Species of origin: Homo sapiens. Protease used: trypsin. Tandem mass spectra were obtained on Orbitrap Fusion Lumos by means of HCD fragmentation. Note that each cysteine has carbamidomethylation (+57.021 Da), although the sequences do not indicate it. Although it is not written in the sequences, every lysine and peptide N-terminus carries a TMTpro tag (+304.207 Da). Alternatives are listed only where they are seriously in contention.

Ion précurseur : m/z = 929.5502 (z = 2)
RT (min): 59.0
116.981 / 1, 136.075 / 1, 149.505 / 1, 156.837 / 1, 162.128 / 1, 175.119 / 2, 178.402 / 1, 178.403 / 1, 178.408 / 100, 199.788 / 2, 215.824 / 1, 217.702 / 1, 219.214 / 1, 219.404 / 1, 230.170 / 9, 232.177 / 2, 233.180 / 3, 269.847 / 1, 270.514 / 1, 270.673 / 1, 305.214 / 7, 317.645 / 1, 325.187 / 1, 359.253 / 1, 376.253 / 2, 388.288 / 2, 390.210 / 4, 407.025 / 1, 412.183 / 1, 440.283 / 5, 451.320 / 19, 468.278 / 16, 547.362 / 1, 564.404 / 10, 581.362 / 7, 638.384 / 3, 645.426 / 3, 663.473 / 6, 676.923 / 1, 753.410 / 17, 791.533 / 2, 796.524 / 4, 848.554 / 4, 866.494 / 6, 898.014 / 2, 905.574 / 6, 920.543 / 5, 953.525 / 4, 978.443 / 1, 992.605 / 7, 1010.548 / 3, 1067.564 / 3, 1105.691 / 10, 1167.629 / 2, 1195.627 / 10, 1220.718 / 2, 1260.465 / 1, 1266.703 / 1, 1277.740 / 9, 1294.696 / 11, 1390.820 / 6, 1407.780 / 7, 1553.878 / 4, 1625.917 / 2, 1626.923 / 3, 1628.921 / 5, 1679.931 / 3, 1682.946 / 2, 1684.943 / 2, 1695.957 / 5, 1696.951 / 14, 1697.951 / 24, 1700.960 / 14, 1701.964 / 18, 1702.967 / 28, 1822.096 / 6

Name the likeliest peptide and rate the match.
YLGDLSGGQVLK
ID confidence: confident, 99%

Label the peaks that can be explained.
451.32 y1 +K; 564.40 y2 +L; 663.47 y3 +V; 791.53 y4 +Q; 848.55 y5 +G; 905.57 y6 +G; 992.61 y7 +S; 1105.69 y8 +L; 1220.72 y9 +D; 1277.74 y10 +G; 1390.82 y11 +L; 468.28 b1 +Y; 581.36 b2 +L; 638.38 b3 +G; 753.41 b4 +D; 866.49 b5 +L; 953.53 b6 +S; 1010.55 b7 +G; 1067.56 b8 +G; 1195.63 b9 +Q; 1294.70 b10 +V; 1407.78 b11 +L; 440.28 a1; 1167.63 a9; 1266.70 a10; 920.54 parent-H2O^2+; 136.08 imm. Y; 305.21 cleaved tag